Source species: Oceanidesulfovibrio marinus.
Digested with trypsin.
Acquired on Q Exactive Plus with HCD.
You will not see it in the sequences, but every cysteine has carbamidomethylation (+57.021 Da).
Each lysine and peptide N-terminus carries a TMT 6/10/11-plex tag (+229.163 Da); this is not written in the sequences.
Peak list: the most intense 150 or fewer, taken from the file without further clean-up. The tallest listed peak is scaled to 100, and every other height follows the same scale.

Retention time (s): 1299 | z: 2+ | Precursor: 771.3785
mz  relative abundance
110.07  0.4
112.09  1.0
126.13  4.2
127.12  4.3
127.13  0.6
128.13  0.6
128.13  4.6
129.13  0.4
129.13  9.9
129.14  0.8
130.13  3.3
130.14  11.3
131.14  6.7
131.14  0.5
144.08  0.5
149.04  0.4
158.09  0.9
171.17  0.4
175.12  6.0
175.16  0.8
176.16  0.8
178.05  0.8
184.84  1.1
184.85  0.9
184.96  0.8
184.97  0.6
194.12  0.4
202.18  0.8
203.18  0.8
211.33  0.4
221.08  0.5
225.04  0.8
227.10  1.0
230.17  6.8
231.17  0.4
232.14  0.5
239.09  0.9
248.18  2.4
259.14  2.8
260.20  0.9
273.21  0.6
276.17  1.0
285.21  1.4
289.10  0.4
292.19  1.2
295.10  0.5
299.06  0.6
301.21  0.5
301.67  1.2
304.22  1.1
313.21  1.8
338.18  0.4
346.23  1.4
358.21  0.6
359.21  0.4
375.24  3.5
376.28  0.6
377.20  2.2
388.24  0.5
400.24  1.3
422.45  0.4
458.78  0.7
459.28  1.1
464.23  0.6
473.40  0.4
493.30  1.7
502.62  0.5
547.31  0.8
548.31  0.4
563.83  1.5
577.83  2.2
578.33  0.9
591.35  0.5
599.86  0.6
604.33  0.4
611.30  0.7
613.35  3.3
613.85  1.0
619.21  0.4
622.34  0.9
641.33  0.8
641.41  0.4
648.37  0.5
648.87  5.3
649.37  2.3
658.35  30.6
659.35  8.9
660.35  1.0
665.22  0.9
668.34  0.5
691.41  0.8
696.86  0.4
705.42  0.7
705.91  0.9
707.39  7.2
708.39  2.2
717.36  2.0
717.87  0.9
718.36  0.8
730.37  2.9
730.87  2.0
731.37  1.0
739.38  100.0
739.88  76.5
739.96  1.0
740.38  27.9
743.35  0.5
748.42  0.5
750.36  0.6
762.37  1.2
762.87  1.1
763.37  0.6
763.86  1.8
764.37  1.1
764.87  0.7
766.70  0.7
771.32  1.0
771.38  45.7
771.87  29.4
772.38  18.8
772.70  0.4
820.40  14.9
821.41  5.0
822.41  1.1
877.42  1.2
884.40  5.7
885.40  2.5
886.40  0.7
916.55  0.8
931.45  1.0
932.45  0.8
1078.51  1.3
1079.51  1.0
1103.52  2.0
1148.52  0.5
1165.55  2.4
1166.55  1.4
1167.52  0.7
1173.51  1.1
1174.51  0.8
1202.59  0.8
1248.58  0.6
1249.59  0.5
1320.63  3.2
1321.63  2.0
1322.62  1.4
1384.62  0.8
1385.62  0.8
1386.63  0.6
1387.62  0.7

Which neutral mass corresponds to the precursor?
1540.742 Da [(m/z − 1.00728) × 2].

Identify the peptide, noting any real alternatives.
M(ox)SFGTDGPEVTR
Chance of being right: 99%

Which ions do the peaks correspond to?
112.09 is R-NH3 immonium, 126.13 is reporter ion, 127.12 is reporter ion, 127.13 is reporter ion, 128.13 is reporter ion, 128.13 is reporter ion, 129.13 is reporter ion, 129.13 is reporter ion, 129.14 is reporter ion, 130.13 is reporter ion, 130.14 is reporter ion, 131.14 is reporter ion, 131.14 is reporter ion, 158.09 is y1-NH3, 175.12 is y1, 230.17 is tag ion, 231.17 is tag ion 13C, 259.14 is y2-NH3, 276.17 is y2, 358.21 is y3-NH3, 375.24 is y3, 377.20 is b1, 400.24 is b2-CH4SO, 464.23 is b2, 547.31 is b3-CH4SO, 548.31 is b3-CH4SO 13C, 604.33 is b4-CH4SO, 611.30 is b3, 641.33 is y6-NH3, 658.35 is y6, 659.35 is y6 13C, 660.35 is y6 13C2, 739.38 is p-CH4SO^2, 739.88 is p-CH4SO^2 13C, 740.38 is p-CH4SO^2 13C2, 762.37 is p-H2O^2, 762.87 is p-H2O^2 13C, 763.37 is p-H2O^2 13C2, 771.38 is p^2, 771.87 is p^2 13C, 772.38 is p^2 13C2, 820.40 is b6-CH4SO, 821.41 is b6-CH4SO 13C, 822.41 is b6-CH4SO 13C2, 877.42 is b7-CH4SO, 884.40 is b6, 885.40 is b6 13C, 931.45 is y9, 932.45 is y9 13C, 1078.51 is y10, 1079.51 is y10 13C, 1103.52 is b9-CH4SO, 1148.52 is y11-NH3, 1165.55 is y11, 1166.55 is y11 13C, 1167.52 is b9, 1202.59 is b10-CH4SO, 1248.58 is b10-H2O